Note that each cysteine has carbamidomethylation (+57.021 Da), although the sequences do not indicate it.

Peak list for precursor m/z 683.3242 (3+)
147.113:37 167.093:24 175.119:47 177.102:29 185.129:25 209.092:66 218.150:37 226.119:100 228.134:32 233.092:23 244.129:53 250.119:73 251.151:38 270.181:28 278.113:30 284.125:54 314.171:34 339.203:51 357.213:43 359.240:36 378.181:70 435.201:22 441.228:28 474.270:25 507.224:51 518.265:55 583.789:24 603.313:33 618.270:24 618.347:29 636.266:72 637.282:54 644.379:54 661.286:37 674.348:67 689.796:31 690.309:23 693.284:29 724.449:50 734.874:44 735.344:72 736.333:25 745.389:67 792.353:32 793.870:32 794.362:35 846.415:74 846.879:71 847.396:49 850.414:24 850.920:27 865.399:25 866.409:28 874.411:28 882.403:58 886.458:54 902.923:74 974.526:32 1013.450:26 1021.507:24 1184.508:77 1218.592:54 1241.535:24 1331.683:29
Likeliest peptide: unassigned
Measured neutral mass: 2046.951 Da

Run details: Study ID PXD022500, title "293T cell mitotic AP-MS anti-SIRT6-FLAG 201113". Species sampled: Homo sapiens. Paclitaxel-arrested 293T cells lysed, anti-FLAG immunoprecipitation, SDS-PAGE, in-gel tryptic digestion; nano-LC C18 120 min gradient, Q Exactive HF-X DDA, ion trap CID MS/MS; Sequest HT/Proteome Discoverer and SAINT scoring. Enzyme: trypsin. Fragmentation was carried out by HCD.